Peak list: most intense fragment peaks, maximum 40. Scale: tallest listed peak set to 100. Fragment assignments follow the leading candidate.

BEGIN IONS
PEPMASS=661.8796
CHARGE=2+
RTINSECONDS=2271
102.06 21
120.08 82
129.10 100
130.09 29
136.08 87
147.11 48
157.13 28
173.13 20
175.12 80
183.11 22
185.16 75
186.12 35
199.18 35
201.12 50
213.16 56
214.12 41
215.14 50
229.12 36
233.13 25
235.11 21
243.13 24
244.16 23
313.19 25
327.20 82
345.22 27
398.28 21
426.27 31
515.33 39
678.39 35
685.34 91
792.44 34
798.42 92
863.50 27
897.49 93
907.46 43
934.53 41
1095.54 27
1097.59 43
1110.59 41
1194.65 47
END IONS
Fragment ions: y1 175.12; y7 863.50; y8 934.53; y9 1097.59; y10 1194.65; imm E 102.06; imm Y 136.08
Top candidate: KPYAAVYEIIR [near certain, 99%]
Mods: none | Molecular formula: C63H99N15O16 | Error: +3.9 ppm | Matched intensity: 19% | Precursor neutral mass: 1321.745 Da | Residues whose order the peaks leave open: A5-I10

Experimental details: Experimental condition: organism: Homo sapiens; material: dental calculus; extract: EDTA demineralization, FASP tryptic digest. For digestion, trypsin was used. Tandem mass spectra were obtained on Q Exactive HF.